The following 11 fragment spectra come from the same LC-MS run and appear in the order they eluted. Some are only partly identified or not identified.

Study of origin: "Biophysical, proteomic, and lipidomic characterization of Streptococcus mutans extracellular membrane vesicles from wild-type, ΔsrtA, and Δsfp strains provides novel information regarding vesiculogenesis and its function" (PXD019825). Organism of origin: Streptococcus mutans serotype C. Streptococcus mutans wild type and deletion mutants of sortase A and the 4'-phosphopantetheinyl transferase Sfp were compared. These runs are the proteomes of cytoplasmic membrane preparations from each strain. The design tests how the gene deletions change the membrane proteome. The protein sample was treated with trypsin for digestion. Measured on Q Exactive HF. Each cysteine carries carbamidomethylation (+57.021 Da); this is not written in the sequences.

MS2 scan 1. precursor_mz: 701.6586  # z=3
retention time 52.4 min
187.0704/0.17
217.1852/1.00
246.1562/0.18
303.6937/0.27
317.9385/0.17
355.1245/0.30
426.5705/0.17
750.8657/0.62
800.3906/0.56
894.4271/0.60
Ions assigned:
  187.07 b2
  355.12 b4-H2O
  750.87 y12 2+
  800.39 y13 2+
  894.43 y15 2+
Rank 1: EGEGMVFKDRDEAVMAYR
Reliability: 60%
Other contenders: another sequence or form (prob. 40%)

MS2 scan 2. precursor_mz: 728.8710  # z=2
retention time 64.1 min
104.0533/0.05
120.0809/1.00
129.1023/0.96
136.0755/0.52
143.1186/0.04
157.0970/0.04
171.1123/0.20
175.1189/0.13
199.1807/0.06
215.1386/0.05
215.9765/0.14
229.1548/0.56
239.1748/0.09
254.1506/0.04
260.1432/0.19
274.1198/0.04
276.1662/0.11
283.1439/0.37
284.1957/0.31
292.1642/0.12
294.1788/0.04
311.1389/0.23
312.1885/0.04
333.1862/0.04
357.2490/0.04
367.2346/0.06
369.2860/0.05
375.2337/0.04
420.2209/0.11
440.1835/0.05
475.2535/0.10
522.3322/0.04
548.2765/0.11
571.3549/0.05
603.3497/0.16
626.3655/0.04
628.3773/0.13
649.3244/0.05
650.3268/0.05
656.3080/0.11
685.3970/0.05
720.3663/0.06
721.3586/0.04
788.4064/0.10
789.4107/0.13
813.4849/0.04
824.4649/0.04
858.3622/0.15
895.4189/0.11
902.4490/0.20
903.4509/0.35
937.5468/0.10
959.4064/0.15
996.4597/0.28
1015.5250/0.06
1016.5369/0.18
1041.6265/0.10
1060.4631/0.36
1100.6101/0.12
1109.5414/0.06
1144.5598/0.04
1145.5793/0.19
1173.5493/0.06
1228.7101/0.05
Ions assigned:
  104.05 imm(M)
  120.08 imm(F)
  129.10 y1-H2O
  143.12 a2
  171.11 b2
  284.20 b3
  656.31 y6
  720.37 prec-NH3 2+
  858.36 y8
  895.42 y9-CH4SO
  959.41 y9
  996.46 y10-CH4SO
  1060.46 y10
  1109.54 y11-CH4SO
  1173.55 y11
Rank 1: IGLITTSDSFM(+15.99)AGK
Reliability: 90%
Monoisotopic mass: 1455.7279 Da | Protein: adenosylhomocysteine nucleosidase (IGS65_000600, A0AAX1K3F0) | Organism: Streptococcus mutans

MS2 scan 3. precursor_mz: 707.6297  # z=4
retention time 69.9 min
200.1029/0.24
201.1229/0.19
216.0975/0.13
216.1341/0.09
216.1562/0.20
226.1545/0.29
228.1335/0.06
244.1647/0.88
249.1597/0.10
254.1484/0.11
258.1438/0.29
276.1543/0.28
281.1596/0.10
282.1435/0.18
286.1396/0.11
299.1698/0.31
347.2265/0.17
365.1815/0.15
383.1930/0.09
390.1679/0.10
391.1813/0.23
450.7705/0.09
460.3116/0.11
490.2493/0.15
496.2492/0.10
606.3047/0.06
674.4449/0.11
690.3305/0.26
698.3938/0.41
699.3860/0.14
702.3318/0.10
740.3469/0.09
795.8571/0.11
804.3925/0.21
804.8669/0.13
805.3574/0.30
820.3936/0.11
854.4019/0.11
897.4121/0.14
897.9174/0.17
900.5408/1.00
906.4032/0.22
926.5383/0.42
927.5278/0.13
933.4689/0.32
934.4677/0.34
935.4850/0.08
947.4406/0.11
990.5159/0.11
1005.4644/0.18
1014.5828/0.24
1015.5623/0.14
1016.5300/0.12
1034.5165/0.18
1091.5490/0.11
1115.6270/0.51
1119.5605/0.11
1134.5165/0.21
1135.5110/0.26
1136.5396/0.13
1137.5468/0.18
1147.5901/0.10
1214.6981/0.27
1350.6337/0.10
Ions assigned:
  226.15 y2-H2O
  244.16 y2
  699.39 b13 2+
  990.52 y9
  1034.52 b10
  1091.55 y20 2+
  1147.59 b11
Rank 1: KVSIFASEDGIIHTNPKYDGANIIPK
Reliability: 60%
Other contenders: another sequence or form (prob. 40%)
Likely interfering peptide: LGDYKNLEVSVEESKEVTDAEVDEK, 4+, precursor 707.10. Ions: y2 276.15, b3 286.14, y3 391.18, y4 490.25, y6 690.33, y7 805.36, y8 906.40, y9 1005.46, b10 1119.56, y10 1134.52

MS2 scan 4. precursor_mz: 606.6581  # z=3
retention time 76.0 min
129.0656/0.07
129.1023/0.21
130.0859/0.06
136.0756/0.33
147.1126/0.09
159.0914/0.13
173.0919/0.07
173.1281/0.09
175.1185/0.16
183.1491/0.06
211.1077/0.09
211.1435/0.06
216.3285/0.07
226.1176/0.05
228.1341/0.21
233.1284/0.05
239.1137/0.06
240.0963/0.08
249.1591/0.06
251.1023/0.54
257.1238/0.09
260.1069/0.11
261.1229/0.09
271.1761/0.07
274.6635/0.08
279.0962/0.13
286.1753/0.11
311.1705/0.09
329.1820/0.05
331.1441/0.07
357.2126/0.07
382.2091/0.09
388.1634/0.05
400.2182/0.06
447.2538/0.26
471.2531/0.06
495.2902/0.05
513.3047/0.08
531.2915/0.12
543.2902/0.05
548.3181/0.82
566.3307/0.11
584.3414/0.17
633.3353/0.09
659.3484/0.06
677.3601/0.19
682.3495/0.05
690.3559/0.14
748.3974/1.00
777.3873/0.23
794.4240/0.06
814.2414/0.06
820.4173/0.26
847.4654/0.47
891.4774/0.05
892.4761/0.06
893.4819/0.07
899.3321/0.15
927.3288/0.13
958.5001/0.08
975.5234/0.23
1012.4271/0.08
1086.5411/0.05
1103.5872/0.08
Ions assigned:
  136.08 imm(Y)
  173.09 internal TA
  175.12 y1
  211.11 b2-NH3
  228.13 b2
  233.13 internal PY-CO
  257.12 internal QQ
  260.11 internal MQ
  261.12 internal PY
  271.18 y2-NH3
  274.66 y4 2+
  286.18 internal TAI
  311.17 b3-H2O
  329.18 b3
  331.14 internal AMQ
  357.21 internal TAIA
  382.21 b4-H2O
  388.16 internal MQQ
  400.22 b4
  495.29 b5-H2O
  513.30 b5
  531.29 y4-NH3
  543.29 y9-H2O 2+
  548.32 y4
  566.33 b6-H2O
  584.34 b6
  659.35 y5-H2O
  677.36 y5
  748.40 y6
  847.47 y7
  958.50 y8-NH3
  975.52 y8
  1103.59 y9
Rank 1: VQTAIAMQQVAEPYIR
Reliability: 99%
Monoisotopic mass: 1816.9506 Da | Protein: Uridylate kinase (pyrH, Q8DSY1) | Organism: Streptococcus mutans

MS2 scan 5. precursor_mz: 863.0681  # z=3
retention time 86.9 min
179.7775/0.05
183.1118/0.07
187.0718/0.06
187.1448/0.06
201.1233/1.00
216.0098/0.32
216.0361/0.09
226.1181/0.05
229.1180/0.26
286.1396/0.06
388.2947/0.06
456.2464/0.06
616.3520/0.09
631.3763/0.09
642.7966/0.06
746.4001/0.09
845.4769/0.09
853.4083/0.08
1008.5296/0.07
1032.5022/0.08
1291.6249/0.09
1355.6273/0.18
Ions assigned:
  187.07 internal GE
  201.12 a2
  229.12 b2
  286.14 b3
  388.29 y3
  631.38 y6
  746.40 y7
  845.48 y8
  1008.53 y9
  1355.63 y12
Rank 1: DIGEEDGQQFLAM(+15.99)EYVDGADLKK
Reliability: 90%
Monoisotopic mass: 2586.1796 Da | Protein: Serine/threonine-protein kinase StkP (pknB, A0AAX1K050) | Organism: Streptococcus mutans

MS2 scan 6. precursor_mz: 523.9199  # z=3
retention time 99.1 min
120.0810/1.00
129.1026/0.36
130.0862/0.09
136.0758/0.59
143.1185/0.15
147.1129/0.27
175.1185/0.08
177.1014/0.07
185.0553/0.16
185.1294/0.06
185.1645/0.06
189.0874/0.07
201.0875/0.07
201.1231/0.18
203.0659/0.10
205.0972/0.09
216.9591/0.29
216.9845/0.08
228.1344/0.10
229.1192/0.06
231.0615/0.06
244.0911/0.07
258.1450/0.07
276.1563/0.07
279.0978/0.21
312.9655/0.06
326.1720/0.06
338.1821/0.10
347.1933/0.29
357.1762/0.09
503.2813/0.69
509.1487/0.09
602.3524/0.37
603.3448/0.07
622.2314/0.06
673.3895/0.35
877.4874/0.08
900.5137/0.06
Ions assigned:
  120.08 imm(F)
  129.10 y1-H2O
  130.09 y1-NH3
  136.08 imm(Y)
  147.11 y1
  177.10 internal GF-CO
  185.13 internal LA
  201.09 internal AE
  201.12 internal DL-CO
  203.07 a2
  205.10 internal GF
  228.13 internal AVG
  229.12 internal DL
  231.06 b2
  258.15 y2-H2O
  276.16 y2
  279.10 internal DY
  347.19 y3
  357.18 internal DLAG
  503.28 y5
  509.15 b4
  602.35 y6
  622.23 b5
  673.39 y7
  877.49 y9
Rank 1: DDYDLAGFAVGVAEK
Reliability: 99%
Monoisotopic mass: 1568.7359 Da | Protein: Phosphoribosylformylglycinamidine cyclo-ligase (purM, Q8DWL1) | Organism: Streptococcus mutans

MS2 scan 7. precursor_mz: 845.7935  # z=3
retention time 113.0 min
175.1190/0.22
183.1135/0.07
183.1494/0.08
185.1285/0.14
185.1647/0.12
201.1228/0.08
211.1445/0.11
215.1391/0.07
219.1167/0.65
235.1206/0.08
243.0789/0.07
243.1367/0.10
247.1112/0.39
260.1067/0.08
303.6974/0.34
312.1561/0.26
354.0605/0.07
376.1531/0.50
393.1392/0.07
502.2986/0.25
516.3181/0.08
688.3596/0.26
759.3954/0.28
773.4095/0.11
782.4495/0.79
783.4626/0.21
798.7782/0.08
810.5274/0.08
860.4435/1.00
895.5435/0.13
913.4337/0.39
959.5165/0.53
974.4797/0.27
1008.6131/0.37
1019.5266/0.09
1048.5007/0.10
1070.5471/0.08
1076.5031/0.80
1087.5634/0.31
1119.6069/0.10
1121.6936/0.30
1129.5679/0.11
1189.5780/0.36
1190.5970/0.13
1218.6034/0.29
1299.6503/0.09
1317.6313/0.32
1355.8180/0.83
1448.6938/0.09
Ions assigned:
  175.12 y1
  183.11 b2-CH4SO
  219.12 a2
  247.11 b2
  312.16 b3-CH4SO
  376.15 b3
  393.14 internal YND
  782.45 y7
  783.46 y14-H2O 2+
  895.54 y8
  1008.61 y9
  1121.69 y10
  1355.82 y12
Rank 1: M(+15.99)VELSVYNDIPHLLIPVVTNPR
Reliability: 90%
Monoisotopic mass: 2534.3567 Da | Protein: DNA translocase FtsK (ftsK, Q8DSX7) | Organism: Streptococcus mutans

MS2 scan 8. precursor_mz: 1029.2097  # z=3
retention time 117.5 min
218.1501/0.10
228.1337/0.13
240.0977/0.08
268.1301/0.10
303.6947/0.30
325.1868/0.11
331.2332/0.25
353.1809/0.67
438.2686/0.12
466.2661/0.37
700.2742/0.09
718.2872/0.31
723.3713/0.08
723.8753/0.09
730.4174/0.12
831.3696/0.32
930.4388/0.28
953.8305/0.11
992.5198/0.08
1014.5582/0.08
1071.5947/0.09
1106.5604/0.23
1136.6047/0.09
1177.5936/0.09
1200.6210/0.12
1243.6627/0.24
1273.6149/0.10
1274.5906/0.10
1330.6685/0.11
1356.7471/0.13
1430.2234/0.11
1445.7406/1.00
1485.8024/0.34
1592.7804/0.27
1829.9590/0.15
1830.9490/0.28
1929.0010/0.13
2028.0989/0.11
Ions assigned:
  218.15 y2
  228.13 b2
  325.19 b3
  331.23 y3
  1014.56 y18 2+
  1243.66 y22 2+
  1330.67 y24 2+
  1356.75 y12
  1485.80 y13
  1829.96 y16
  1830.95 y16 isotope
  1929.00 y17
  2028.10 y18
Rank 1: NIPTSSSEEIVVNMVEIDDKDNVLLLAK
Reliability: 90%
Monoisotopic mass: 3084.5900 Da | Protein: Bifunctional protein PyrR (pyrR, Q8DUP7) | Organism: Streptococcus mutans

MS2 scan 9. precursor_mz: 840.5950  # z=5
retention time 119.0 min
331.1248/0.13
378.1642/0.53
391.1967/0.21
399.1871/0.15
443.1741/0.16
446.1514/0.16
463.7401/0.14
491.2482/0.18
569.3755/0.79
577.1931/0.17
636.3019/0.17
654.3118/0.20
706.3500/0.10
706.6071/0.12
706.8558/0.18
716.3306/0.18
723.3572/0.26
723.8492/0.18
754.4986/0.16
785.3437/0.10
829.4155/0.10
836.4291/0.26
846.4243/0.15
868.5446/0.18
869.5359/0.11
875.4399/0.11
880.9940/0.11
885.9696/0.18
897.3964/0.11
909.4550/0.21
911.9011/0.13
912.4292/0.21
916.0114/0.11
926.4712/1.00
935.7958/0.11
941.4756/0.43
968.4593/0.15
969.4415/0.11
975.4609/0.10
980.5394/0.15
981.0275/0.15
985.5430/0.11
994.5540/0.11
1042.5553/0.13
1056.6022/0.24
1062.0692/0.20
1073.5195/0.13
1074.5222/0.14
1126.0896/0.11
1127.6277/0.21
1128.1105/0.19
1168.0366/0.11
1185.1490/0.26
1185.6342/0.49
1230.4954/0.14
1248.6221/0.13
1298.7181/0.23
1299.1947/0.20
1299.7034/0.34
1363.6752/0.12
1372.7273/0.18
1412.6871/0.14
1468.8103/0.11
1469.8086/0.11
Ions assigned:
  331.12 internal DSQ
  378.16 b3
  443.17 internal PTED
  446.15 internal DSQD
  491.25 b4
  569.38 y5
  636.30 b5-H2O
  654.31 b5
  754.50 y7
  785.34 b6
  868.54 y8
  875.44 y23 3+
  916.01 y17 2+
  941.48 y25 3+
  980.54 y18 2+
  1056.60 y10
  1062.07 y19 2+
  1126.09 y20 2+
  1185.63 y11
  1230.50 b10
  1298.72 y12
  1468.81 y14
  1469.81 y14 isotope
Rank 1: TEFLYMDSQDFPTEDEQYEAYKAVLEGMNGKPVVVR
Reliability: 99%
Monoisotopic mass: 4197.9551 Da | Protein: Phosphoenolpyruvate-protein phosphotransferase (ptsI, P45595) | Organism: Streptococcus mutans

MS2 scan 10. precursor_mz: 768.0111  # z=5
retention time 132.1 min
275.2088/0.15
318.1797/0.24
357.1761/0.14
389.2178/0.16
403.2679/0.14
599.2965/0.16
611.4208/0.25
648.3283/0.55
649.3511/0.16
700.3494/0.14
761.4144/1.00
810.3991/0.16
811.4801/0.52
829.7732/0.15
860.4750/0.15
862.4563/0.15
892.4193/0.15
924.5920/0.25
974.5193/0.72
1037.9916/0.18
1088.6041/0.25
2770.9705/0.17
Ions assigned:
  275.21 y2
  318.18 b3
  357.18 internal LDQ
  389.22 internal IAFG
  648.33 y6
  761.41 y7
  829.77 y23 3+
  860.48 y8
  974.52 y9
Rank 1: FGLIAFGSSLDQIGPFSQTVKENAQLLNVISGNDKK
Reliability: 60%
Other contenders: another sequence or form (prob. 40%)

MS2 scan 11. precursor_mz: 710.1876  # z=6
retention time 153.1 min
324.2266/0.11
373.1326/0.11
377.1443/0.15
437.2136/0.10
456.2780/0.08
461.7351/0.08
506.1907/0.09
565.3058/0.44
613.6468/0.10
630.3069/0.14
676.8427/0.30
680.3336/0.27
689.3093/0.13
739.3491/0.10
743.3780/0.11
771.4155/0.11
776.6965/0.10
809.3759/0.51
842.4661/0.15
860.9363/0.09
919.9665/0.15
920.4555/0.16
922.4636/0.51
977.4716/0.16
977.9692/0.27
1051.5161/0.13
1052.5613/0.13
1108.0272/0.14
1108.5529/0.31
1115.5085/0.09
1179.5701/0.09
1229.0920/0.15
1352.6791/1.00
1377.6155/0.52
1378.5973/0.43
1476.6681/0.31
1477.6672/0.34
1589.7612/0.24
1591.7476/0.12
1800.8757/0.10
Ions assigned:
  324.23 internal LPI
  373.13 internal NEE
  377.14 b3
  437.21 y3
  456.28 internal KDVL
  461.74 y7 2+
  506.19 b4
  565.31 y4
  613.65 y15 3+
  676.84 y11 2+
  680.33 y5
  689.31 b12 2+
  809.38 y6
  860.94 y14-NH3 2+
  919.97 y15 2+
  922.46 y7
  977.47 y16 2+
  977.97 y16 2+ isotope
  1108.03 y18 2+
  1108.55 y9
  1229.09 y20 2+
  1352.68 y11
  1377.62 b12
  1476.67 b13
  1477.67 b13 isotope
  1589.76 b14
Rank 1: DFNEEIASVEKDVLPIIENFDTQEKPFSVLEDKFDR
Reliability: 90%
Monoisotopic mass: 4255.0849 Da | Protein: Septation ring formation regulator EzrA (ezrA, Q8DTQ3) | Organism: Streptococcus mutans